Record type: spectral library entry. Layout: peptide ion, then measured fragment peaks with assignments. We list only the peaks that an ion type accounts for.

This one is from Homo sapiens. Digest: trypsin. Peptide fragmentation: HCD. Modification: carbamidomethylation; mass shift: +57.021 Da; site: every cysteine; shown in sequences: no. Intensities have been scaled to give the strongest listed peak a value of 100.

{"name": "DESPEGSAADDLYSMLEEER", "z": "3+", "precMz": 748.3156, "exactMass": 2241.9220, "mz_values": [102.055, 104.053, 115.087, 136.076, 143.081, 157.097, 158.092, 159.076, 175.119, 185.092, 191.085, 199.107, 201.123, 215.138, 217.082, 217.137, 219.079, 223.108, 227.102, 229.118, 231.061, 233.092, 243.134, 245.076, 245.131, 251.102, 284.124, 287.135, 296.123, 302.097, 304.161, 314.098, 314.132, 332.108, 371.154, 373.135, 415.189, 433.203, 442.193, 513.229, 544.236, 562.246, 675.329, 684.246, 702.257, 755.284, 773.293, 806.370, 826.321, 844.335, 875.390, 893.401, 1038.449, 1056.466, 1074.382, 1187.464, 1284.573, 1399.607], "intensity_values": [6, 12, 4, 91, 8, 3, 4, 3, 25, 6, 6, 8, 9, 3, 28, 6, 5, 4, 14, 4, 3, 3, 6, 36, 4, 6, 14, 5, 4, 7, 26, 4, 4, 10, 7, 4, 3, 20, 4, 5, 6, 50, 63, 4, 6, 6, 7, 41, 3, 4, 7, 100, 6, 56, 9, 7, 4, 5], "ann": ["immonium E", "immonium M", "int AA-CO", "immonium Y", "int AA", "int SP-CO", "y1-NH3", "int SA", "y1", "int SP", "int SM-CO", "int PE-CO", "int DL-CO", "int LE-CO", "a2", "int ML-CO", "int SM", "int YS-CO", "int PE", "int DL", "int DD", "int YS-H2O", "int LE", "b2", "int ML", "int YS", "int PEG", "y2-NH3", "int ESP-H2O", "int ADD", "y2", "b3-H2O", "int ESP", "b3", "int SPEG", "int AADD", "y3-H2O", "y3", "int PEGSA", "int PEGSAA", "y4-H2O", "y4", "y5", "b7-H2O", "b7", "b8-H2O", "b8", "y6", "b9-H2O", "b9", "y7-H2O", "y7", "y8-H2O", "y8", "b11", "b12", "y10", "y11"]}
Confidence: 99%

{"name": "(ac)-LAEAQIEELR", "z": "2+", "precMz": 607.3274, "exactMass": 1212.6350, "mz_values": [102.055, 128.108, 173.092, 175.120, 199.145, 200.102, 201.088, 209.129, 214.156, 227.140, 242.153, 288.205, 338.172, 356.182, 417.247, 427.223, 546.291, 555.281, 659.375, 770.412, 787.434, 858.472, 969.499, 970.490, 987.514, 1058.553], "intensity_values": [4, 59, 4, 7, 38, 3, 3, 16, 5, 40, 3, 9, 3, 25, 6, 7, 21, 4, 34, 7, 38, 62, 5, 4, 100, 38], "ann": ["immonium E", "a1", "int AE-CO", "y1", "a2", "int AQ", "int AE", "b2-H2O", "int QI-CO", "b2", "int QI", "y2", "b3-H2O", "b3", "y3", "b4", "y4", "b5", "y5", "y6-NH3", "y6", "y7", "y8-H2O", "y8-NH3", "y8", "y9"]}
Confidence: 99%